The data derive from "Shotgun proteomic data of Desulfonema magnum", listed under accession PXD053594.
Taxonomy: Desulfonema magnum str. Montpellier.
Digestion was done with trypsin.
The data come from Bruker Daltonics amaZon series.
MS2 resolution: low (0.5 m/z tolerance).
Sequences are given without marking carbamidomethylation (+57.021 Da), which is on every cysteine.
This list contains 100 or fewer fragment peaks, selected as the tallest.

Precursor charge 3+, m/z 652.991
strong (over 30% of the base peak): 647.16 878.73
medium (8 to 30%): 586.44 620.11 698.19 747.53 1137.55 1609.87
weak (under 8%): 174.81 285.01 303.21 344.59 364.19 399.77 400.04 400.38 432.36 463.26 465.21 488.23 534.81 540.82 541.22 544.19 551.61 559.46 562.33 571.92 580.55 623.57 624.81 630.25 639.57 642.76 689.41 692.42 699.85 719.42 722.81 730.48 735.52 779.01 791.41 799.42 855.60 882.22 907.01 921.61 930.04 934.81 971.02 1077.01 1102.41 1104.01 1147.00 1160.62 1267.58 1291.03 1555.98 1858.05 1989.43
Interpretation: VTFDVEEGPKGPAAANVQK 99%
Monoisotopic mass: 1955.9953 Da | Share of listed intensity explained: 68% | Bond coverage: 9 of 18 | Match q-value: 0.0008 | From protein: Major cold shock protein (cspA2, A0A975BH51) | Residues: 47-65 | Protein's organism: Desulfonema magnum | Order not shown by the fragments: V1-T2, P9-K10, G11-A14, N16-K19
Labelled peaks: y4 (488.23) | y11++ (540.82) | b5-H2O (544.19) | b10++ (551.61) | y17+++ (586.44) | y18+++ or b12-H2O++ (620.11) | y13-H2O++ (624.81) | prec-H2O+++ (647.16) | y14++ (698.19) | b14++ (699.85) | y15++ (747.53) | y17++ (878.73) | y12 (1137.55) | y16 (1609.87)